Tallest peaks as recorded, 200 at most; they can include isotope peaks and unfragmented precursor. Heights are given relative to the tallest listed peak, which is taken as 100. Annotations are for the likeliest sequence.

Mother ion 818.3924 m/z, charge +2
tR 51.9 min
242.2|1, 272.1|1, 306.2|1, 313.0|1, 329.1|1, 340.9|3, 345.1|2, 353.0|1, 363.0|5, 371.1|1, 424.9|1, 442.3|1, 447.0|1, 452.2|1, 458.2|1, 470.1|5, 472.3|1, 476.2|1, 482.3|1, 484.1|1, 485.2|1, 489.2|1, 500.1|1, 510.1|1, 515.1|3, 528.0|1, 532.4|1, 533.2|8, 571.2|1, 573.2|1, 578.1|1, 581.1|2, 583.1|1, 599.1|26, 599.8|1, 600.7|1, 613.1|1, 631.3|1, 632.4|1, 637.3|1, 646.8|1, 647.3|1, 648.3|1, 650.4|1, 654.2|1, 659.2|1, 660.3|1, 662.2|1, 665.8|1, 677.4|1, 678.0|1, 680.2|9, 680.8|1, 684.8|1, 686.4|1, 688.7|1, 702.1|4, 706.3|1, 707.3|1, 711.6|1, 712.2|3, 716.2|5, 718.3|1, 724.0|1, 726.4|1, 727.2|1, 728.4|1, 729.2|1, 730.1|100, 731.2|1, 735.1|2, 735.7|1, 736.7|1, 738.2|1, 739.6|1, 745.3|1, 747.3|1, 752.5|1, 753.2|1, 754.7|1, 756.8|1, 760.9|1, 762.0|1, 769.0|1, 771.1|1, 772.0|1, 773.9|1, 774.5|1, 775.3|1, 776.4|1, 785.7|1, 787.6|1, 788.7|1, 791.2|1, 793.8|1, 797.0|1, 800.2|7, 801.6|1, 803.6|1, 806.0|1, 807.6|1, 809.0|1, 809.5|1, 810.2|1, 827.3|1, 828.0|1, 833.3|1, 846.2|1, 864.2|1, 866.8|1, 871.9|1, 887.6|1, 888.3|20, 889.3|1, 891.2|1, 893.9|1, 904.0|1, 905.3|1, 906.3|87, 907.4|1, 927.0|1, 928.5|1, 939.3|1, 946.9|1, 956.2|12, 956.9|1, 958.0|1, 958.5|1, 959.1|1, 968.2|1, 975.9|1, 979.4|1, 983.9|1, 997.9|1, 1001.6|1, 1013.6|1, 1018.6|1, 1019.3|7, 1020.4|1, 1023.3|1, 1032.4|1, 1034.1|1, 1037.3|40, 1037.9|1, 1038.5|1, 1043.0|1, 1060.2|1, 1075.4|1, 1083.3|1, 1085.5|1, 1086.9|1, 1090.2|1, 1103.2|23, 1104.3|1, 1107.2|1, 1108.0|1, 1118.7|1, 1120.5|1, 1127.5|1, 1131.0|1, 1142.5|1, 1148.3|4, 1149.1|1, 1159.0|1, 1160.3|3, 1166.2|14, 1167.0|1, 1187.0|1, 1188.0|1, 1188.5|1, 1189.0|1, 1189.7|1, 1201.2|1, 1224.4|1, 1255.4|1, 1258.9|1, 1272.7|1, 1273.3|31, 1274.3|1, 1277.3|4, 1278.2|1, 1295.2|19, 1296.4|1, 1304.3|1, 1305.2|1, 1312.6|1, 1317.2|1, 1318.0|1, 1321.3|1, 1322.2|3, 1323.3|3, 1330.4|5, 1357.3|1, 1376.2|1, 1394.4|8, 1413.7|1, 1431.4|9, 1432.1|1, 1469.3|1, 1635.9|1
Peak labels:
y3 +GTW: 363.0
y5 +GL: 533.2
y6 +F: 680.2
y8 +PE: 906.3
y9 +M: 1037.3
y10 +E: 1166.2
y11 +E: 1295.2
y12 +V: 1394.4
b4: 340.9
b5 +E: 470.1
b6 +E: 599.1
b7 +M: 730.1
b9 +PE: 956.2
b10 +F: 1103.2
b11 +G: 1160.3
b12 +L: 1273.3
b13 +G: 1330.4
b14 +T: 1431.4
y5-H2O: 515.1
y8-H2O: 888.3
y9-H2O: 1019.3
y10-H2O: 1148.3
y11-H2O: 1277.3
b6-H2O: 581.1
b7-H2O: 712.2
a7: 702.1
b7 isotope: 731.2
y8-H2O isotope: 889.3
y8 isotope: 907.4
y9-H2O isotope: 1020.4
b10 isotope: 1104.3
y10-H2O isotope: 1149.1
b12 isotope: 1274.3
y11-H2O isotope: 1278.2
y11 isotope: 1296.4
Best match: AAVVEEMPEFGLGTW [99%]
Precursor error: +3.2 ppm
Cleavage: one end was not made by the enzyme
Order taken from the database: A1-V3, P8-E9

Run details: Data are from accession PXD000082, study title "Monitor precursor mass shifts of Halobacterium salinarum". Species in the dataset: Halobacterium salinarum and Homo sapiens. Recorded for this sample: strain: NRC-1; material: gas vesicle-depleted cell lysate; medium: complex Halobacterium medium with trace metals (CM+). The sample was digested using trypsin. How were the spectra acquired? On LTQ Orbitrap, using CID. Expect fragment mass errors of up to 0.5 m/z.